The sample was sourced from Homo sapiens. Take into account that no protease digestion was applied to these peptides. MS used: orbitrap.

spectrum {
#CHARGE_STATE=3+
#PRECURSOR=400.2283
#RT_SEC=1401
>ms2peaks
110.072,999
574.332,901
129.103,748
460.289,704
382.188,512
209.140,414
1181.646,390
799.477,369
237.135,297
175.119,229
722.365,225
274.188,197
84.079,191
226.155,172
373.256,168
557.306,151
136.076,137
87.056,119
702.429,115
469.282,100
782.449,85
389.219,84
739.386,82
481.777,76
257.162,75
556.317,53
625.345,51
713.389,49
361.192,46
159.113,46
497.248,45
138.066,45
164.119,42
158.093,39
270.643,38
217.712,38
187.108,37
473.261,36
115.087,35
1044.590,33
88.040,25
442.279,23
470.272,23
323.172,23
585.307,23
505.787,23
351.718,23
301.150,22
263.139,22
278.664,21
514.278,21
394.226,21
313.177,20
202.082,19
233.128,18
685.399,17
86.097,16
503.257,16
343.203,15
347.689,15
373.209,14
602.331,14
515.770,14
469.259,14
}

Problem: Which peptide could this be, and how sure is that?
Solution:
1) HVYPKNSVVR | 99%

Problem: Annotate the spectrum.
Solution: 87.056: imm. N; 110.072: imm. H; 136.076: imm. Y; 158.093: y1-17; 159.113: internal SV-28; 175.119: y1; 187.108: internal SV; 202.082: internal NS; 209.140: a2; 226.155: internal PK; 237.135: b2; 257.162: y2-17; 263.139: internal VY; 274.188: y2; 278.664: y5-18^2; 301.150: internal NSV; 313.177: b5^2; 343.203: y6-17^2; 351.718: y6^2; 361.192: b6-18^2; 373.256: y3; 382.188: b3-18; 389.219: internal YPK; 394.226: prec-18^3; 442.279: y4-18; 460.289: y4; 469.259: a4; 473.261: y8-17^2; 481.777: y8^2; 497.248: b4; 556.317: y5-18; 557.306: y5-17; 574.332: y5; 625.345: b5; 685.399: y6-17; 702.429: y6; 722.365: b6-17; 739.386: b6; 782.449: y7-17; 799.477: y7; 1044.590: y9-17